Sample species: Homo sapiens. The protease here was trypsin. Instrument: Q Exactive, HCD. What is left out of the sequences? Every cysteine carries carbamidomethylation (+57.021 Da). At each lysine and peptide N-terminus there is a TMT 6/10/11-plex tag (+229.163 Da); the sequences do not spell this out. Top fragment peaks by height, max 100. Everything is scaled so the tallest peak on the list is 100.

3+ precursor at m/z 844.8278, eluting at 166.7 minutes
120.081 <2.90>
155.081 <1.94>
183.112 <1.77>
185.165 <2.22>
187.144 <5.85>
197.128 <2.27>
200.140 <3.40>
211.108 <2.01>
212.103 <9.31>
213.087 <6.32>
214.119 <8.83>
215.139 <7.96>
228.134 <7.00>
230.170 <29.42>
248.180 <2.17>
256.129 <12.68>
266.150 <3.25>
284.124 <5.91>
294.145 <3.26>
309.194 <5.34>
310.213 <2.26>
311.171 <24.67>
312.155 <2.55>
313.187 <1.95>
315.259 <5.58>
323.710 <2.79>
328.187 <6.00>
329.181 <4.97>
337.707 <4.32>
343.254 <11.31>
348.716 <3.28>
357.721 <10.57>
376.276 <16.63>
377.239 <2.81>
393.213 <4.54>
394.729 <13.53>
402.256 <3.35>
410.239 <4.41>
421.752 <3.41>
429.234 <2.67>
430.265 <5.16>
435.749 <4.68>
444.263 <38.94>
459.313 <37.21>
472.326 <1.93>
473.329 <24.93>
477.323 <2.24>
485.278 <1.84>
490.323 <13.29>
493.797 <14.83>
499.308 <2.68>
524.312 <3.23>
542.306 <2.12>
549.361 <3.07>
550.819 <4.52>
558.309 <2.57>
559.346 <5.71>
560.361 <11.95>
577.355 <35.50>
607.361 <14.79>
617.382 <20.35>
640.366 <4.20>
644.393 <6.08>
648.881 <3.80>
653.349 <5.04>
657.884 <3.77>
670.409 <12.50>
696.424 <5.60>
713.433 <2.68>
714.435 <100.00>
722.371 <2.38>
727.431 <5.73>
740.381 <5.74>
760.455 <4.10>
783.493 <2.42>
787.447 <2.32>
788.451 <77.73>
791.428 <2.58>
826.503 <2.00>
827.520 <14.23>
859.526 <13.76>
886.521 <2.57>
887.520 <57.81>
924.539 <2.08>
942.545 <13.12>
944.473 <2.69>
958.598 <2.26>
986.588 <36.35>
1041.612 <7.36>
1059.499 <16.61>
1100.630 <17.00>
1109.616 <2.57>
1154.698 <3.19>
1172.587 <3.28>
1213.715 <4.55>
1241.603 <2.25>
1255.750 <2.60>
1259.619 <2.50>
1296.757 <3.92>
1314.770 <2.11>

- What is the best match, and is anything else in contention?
  1. IFSPNVVNLTLVDLPGM(ox)TK - fairly confident

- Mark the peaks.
  120.08	imm F
230.17	tag ion
311.17	int PNV
313.19	int NVV
315.26	a1
328.19	int LVD
329.18	int NLT
343.25	b1
376.28	y1
410.24	int PNVV
429.23	int TLVD
459.31	y2-H2O
477.32	y2
490.32	b2
549.36	a3
559.35	b3-H2O
560.36	y3-CH4SO
577.36	b3
617.38	y4-CH4SO
714.44	y5-CH4SO
760.46	a5
788.45	b5
827.52	y6-CH4SO
859.53	a6
887.52	b6
942.55	y7-CH4SO
958.60	a7
986.59	b7
1041.61	y8-CH4SO
1100.63	b8
1154.70	y9-CH4SO
1213.72	b9
1255.75	y10-CH4SO
1296.76	b10-H2O
1314.77	b10

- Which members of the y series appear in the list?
  y1 and y2.

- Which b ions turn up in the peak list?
  b1, b2, b3, b5, b6, b7, b8, b9 and b10.